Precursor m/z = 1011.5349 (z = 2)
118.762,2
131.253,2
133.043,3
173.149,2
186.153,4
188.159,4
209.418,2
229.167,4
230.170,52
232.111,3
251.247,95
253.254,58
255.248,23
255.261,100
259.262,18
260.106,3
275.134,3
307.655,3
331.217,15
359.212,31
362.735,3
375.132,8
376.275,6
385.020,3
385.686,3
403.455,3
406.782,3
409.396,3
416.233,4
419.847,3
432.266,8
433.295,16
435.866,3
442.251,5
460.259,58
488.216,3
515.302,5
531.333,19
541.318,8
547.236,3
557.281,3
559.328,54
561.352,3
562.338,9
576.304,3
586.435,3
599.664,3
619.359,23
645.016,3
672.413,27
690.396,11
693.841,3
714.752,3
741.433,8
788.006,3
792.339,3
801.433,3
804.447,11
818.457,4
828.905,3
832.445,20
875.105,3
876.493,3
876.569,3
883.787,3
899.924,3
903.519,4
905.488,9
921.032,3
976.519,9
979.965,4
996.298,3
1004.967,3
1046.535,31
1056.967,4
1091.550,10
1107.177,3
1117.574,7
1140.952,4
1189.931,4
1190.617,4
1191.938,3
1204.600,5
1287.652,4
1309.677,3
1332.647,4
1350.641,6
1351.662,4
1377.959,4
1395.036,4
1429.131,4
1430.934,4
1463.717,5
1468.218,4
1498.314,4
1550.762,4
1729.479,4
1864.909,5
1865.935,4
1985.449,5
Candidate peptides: {"[TMT6plex]-ETVIC[Carbamidomethyl]VDASQAGEGK[TMT6plex]": "high, 99%"}
Mods: a TMT 6/10/11-plex tag on the N-terminus, carbamidomethylation on C5 and a TMT 6/10/11-plex tag on K15; Matched intensity: 49%; Cleavages seen: 14 of 14; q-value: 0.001; Source protein: Calponin-homology (CH) domain-containing protein (MGAL_10B092334B, A0A8B6CEG0); Residues: 1792-1806; Precursor neutral mass: 2021.055 Da
Assignments: {"133.04": "imm C(cam)", "230.17": "cleaved tag", "232.11": "int C[Carbamidomethyl]V-CO", "260.11": "int C[Carbamidomethyl]V", "331.22": "a1", "359.21": "b1", "375.13": "int C[Carbamidomethyl]VD", "376.28": "y1", "432.27": "a2", "433.30": "y2", "442.25": "b2-H2O", "460.26": "b2", "488.22": "int IC[Carbamidomethyl]VD", "531.33": "a3", "541.32": "b3-H2O", "559.33": "b3", "562.34": "y3", "619.36": "y4", "672.41": "b4", "690.40": "y5", "801.43": "y6-NH3", "804.45": "a5", "818.46": "y6", "832.45": "b5", "905.49": "y7", "976.52": "y8", "1046.54": "b7", "1091.55": "y9", "1117.57": "b8", "1190.62": "y10", "1204.60": "b9", "1332.65": "b10", "1350.64": "y11", "1463.72": "y12"}

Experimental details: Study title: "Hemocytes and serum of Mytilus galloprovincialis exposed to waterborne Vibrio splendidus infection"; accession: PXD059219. This one is from Mytilus galloprovincialis. Sample details: run type: fraction series; material: hemocytes; tmt mix: 5 control and 5 Vibrio splendidus infected pools; fraction: high pH fraction 3. Proteins were subjected to digestion with trypsin. Instrument used: LTQ Orbitrap Elite.